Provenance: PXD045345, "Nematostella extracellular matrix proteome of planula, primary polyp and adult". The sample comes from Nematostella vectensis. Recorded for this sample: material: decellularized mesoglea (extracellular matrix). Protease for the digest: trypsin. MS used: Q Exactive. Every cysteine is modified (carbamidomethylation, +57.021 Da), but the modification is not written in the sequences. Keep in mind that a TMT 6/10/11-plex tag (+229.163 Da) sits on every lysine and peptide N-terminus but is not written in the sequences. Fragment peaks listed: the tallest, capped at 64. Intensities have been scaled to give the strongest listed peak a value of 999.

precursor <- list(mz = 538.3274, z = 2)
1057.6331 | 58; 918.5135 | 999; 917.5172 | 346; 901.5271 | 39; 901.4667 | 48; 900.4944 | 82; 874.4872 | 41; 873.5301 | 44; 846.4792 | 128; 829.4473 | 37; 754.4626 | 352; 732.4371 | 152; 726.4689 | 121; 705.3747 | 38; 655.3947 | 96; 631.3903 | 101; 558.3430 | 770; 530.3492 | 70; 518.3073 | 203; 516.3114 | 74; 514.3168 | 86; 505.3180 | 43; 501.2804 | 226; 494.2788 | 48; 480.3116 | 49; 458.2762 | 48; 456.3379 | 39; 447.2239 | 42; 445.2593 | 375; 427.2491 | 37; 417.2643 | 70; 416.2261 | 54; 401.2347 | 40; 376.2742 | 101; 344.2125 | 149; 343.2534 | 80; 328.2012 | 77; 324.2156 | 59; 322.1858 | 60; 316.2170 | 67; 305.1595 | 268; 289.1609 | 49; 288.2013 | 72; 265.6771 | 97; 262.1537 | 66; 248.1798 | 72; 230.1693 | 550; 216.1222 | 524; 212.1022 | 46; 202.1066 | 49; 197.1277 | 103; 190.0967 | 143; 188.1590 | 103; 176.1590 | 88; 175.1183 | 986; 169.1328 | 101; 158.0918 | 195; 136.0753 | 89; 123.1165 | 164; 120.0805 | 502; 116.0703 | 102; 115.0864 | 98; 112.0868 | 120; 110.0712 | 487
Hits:
* NTLPVFR	secure, 99%
Molecular formula: C47[13C]4H83N12[15N]O12 | Calculated monoisotopic mass: 1074.6389 Da | Precursor mass error: +1.3 ppm | Matched intensity: 54% | Cleavages seen: 6 of 6 | Protein match: CTHRC1 C-terminal domain-containing protein (NEMVEDRAFT_v1g124537, A7SN75) | Species: Nematostella vectensis | Order taken from the database: none
Identified fragments:
  175.1183 y1+
  558.3430 b3+
  230.1693 cleaved tag
  120.0805 imm. F
  445.2593 b2+
  754.4626 b5+
  305.1595 y2-NH3+
  501.2804 y4-NH3+
  518.3073 y4+
  158.0918 y1-NH3+
  732.4371 y6+
  344.2125 b1+
  726.4689 a5+
  112.0868 imm. R-NH3
  197.1277 internal PV
  169.1328 internal PV-CO
  631.3903 y5+
  655.3947 b4+
  417.2643 a2+
  530.3492 a3+
  316.2170 a1+
  322.1858 y2+
  901.5271 b6+
  427.2491 b2-H2O+